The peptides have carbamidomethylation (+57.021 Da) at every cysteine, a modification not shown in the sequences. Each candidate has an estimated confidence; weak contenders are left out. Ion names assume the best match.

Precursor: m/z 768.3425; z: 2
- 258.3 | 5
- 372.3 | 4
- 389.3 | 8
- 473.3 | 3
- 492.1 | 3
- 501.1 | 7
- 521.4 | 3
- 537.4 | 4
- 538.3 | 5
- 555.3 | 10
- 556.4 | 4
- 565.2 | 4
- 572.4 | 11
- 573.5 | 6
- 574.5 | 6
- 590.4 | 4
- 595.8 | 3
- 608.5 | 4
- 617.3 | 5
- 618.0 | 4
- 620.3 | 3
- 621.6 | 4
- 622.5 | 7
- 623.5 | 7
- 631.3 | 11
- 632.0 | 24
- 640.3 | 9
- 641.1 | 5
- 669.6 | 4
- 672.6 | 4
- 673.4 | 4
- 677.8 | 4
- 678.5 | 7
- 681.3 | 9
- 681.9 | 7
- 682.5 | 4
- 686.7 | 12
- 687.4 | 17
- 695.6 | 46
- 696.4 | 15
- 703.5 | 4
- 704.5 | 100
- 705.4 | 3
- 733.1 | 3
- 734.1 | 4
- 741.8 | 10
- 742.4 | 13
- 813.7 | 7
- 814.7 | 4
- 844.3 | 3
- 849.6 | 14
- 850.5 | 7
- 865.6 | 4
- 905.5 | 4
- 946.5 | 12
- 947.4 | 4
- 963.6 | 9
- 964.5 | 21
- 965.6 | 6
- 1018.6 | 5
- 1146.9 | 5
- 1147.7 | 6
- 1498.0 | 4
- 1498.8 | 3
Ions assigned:
mz,ion
590.4,y5+
704.5,y6+
669.6,b5+
946.5,b7+
258.3,y2-NH3+
572.4,y5-H2O+
687.4,y6-NH3+
849.6,y7-H2O+
963.6,y8-NH3+
538.3,b4-H2O+
705.4,y6+ iso1
947.4,b7+ iso1
Assignment: FLQEIYNSNNQK and a calcium ion in place of two protons (+37.947 Da), position not fixed by the fragments
Certainty: 0.90
Precursor neutral mass: 1534.670 Da

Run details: Sample origin: Ovis aries. The study examines how chronic oral bisphenol S exposure (0 or 50 µg/kg/day) affects the granulosa cell proteome of ewes on restricted or well-fed diets, in a 2x2 design with 4 pooled biological replicates per group. Experimental condition: strain: Ile-de-France; material: granulosa cells from preovulatory follicles; fraction: gel band 2. Digestion protease: trypsin. Acquisition was done on LTQ Orbitrap Velos. The fragment scans are low resolution (about ±0.5 m/z).